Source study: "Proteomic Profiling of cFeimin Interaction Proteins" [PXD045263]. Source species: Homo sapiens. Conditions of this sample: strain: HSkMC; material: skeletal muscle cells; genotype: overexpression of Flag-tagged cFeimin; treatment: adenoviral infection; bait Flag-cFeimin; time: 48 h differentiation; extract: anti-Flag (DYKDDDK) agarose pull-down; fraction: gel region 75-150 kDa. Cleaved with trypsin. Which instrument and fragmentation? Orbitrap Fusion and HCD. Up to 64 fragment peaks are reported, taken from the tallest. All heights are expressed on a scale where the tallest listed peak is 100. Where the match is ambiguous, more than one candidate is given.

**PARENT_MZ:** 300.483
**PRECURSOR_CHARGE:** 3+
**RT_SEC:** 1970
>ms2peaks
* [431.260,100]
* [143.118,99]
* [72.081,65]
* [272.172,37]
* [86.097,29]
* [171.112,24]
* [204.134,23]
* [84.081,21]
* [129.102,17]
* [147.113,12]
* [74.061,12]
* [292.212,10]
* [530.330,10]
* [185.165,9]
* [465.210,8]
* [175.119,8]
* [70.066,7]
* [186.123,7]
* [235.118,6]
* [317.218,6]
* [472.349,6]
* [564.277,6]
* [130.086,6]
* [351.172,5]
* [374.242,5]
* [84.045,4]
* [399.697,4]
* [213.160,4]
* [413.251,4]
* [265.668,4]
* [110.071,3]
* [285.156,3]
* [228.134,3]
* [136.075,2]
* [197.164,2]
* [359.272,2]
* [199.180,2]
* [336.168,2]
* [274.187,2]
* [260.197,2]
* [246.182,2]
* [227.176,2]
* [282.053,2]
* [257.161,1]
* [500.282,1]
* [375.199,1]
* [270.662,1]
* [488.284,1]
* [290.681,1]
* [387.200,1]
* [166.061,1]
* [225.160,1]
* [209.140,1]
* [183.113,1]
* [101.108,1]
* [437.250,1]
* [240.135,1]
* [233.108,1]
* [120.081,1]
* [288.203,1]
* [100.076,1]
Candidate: TPHEIM[Oxidation]R
How sure: 0.75
Observed mass: 898.427 Da
Peak labels: 175.119 y1; 564.277 y4; 351.172 y5^2; 399.697 y6^2; 336.168 b3; 465.210 b4; 233.108 b4^2; 500.282 y4-CH4SO; 74.061 a1; 171.112 a2; 70.066 immonium P; 84.045 immonium E-H2O; 86.097 immonium L/I; 110.071 immonium H